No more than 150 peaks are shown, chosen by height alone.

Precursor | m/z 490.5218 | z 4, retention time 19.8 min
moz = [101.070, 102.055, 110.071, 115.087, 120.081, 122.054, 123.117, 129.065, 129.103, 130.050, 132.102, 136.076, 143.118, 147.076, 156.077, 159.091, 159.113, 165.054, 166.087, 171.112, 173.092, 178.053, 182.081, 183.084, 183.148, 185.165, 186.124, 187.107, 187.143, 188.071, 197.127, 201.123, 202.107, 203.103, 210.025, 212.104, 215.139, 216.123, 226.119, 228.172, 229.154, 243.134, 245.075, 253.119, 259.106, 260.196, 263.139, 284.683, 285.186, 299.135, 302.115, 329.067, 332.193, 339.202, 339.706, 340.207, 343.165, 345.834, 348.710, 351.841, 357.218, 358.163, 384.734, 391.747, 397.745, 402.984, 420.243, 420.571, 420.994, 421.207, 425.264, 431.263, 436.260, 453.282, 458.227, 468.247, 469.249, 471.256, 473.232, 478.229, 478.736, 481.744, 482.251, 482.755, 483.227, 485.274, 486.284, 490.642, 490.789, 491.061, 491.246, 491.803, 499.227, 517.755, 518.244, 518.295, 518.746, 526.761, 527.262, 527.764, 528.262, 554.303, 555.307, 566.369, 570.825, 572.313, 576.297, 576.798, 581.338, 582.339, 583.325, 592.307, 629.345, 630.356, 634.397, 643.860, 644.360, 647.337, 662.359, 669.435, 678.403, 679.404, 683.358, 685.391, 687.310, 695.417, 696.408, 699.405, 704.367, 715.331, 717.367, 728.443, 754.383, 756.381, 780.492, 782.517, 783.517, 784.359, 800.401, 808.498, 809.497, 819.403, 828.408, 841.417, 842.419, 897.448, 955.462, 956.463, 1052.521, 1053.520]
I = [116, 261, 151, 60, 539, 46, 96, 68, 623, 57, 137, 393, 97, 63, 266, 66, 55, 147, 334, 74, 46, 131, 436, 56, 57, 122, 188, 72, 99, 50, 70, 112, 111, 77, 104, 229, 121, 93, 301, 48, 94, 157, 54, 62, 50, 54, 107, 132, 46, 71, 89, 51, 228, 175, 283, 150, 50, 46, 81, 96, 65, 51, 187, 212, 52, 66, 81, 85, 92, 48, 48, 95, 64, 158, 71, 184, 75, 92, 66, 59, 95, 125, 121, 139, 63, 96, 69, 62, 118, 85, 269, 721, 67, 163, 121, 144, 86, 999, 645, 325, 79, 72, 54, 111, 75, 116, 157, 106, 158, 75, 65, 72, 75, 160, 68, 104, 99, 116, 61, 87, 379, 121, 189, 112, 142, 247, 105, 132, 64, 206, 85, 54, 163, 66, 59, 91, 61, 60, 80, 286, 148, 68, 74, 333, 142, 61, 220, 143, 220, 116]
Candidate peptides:
#1 KVPQLEIVPNSAEERLH (confidence 99%)
Modifications: none
Molecular formula: C86H143N25O27
Theoretical neutral mass: 1958.0585 Da
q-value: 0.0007
From protein: Alpha-S1-casein (CSN1S1, P02662)
Protein positions: 120-136
Order not shown by the fragments: K1-V2, P3-Q4, R15-L16
Fragment assignments:
| m/z | ion |
|---|---|
| 101.07 | immonium Q |
| 102.06 | immonium E |
| 110.07 | immonium H |
| 156.08 | y1+ |
| 228.17 | b2+ |
| 299.14 | internal PNS |
| 339.20 | b6-H2O++ |
| 421.21 | y7++ |
| 425.26 | y3+ |
| 436.26 | b4-NH3+ |
| 453.28 | b4+ |
| 468.25 | internal PQLE |
| 469.25 | internal PQLE iso1 |
| 478.23 | y8++ |
| 517.76 | y9-H2O++ |
| 518.24 | y9-NH3++ |
| 518.75 | y9-NH3++ iso1 |
| 526.76 | y9++ |
| 527.26 | y9++ iso1 |
| 527.76 | y9++ iso2 |
| 528.26 | y9++ iso3 |
| 554.30 | y4+ |
| 555.31 | y4+ iso1 |
| 566.37 | b5+ |
| 576.30 | y10++ |
| 576.80 | y10++ iso1 |
| 630.36 | b12-NH3++ |
| 683.36 | y5+ |
| 695.42 | b6+ |
| 754.38 | y6+ |
| 808.50 | b7+ |
| 809.50 | b7+ iso1 |
| 841.42 | y7+ |
| 842.42 | y7+ iso1 |
| 955.46 | y8+ |
| 956.46 | y8+ iso1 |
| 1052.52 | y9+ |
| 1053.52 | y9+ iso1 |

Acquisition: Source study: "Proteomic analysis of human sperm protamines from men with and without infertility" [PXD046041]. The analysed material came from Homo sapiens. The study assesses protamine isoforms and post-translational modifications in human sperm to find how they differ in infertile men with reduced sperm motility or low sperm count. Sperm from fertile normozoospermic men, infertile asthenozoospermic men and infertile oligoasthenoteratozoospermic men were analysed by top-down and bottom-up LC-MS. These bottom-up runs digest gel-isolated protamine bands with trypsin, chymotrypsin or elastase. Conditions of this sample: material: sperm; extract: acid-extracted protamines, gel bands of protamine 1 and 2. Proteins were digested with chymotrypsin. The mass spectrometer was Orbitrap Fusion Lumos.